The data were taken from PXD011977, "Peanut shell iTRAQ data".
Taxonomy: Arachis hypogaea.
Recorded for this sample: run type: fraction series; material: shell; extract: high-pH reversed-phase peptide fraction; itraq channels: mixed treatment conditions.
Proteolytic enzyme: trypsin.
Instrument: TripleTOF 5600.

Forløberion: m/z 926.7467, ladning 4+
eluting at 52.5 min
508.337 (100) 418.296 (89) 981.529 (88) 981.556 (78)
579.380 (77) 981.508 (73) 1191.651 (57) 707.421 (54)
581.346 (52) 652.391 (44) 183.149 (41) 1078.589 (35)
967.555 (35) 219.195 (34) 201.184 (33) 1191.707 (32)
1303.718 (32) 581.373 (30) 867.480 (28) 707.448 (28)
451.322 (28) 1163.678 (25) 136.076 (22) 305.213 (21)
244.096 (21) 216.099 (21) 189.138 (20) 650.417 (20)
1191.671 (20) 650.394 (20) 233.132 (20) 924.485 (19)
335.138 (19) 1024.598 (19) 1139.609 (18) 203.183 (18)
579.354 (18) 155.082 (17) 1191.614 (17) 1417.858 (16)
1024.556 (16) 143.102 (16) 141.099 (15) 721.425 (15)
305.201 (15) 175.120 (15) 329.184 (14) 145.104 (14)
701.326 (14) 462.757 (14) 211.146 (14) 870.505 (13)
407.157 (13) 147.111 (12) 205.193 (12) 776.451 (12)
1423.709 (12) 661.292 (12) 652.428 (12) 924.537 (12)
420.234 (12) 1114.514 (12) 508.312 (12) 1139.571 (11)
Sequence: [iTRAQ8plex]-LYASQGGPIILSQIENEYGNIDGPYGAAGK[iTRAQ8plex] (confidence 0.99)
Mods: an iTRAQ 8-plex tag on the N-terminus and an iTRAQ 8-plex tag on K30 | Chemical formula: C152[13C]14H259N41[15N]2O52 | Mass error: +6.0 ppm | Explained intensity: 52% | Backbone bonds with an ion: 16 of 29 | Neutral mass: 3702.958 Da | Order taken from the database: Y2-A3, S4-Q5, S12-I21
Interpreted peaks:
136.08,imm Y
155.08,int(GP)
183.15,int(PI-CO)
211.15,int(PI)
216.10,int(SQ)
244.10,int(EN)
305.21,intact tag
329.18,int(LSQ)
335.14,int(YGN)
407.16,int(NEY)
418.30,b1
451.32,y1
508.34,y2
579.38,y3
650.42,y4
652.39,b3
707.45,y5
721.43,b4-H2O
867.48,b5
870.51,y6
967.56,y7
981.53,b7
1024.56,y8
1078.59,b8
1139.61,y9
1163.68,a9
1191.61,y20-H2O 2+
1191.67,b9
1417.86,b11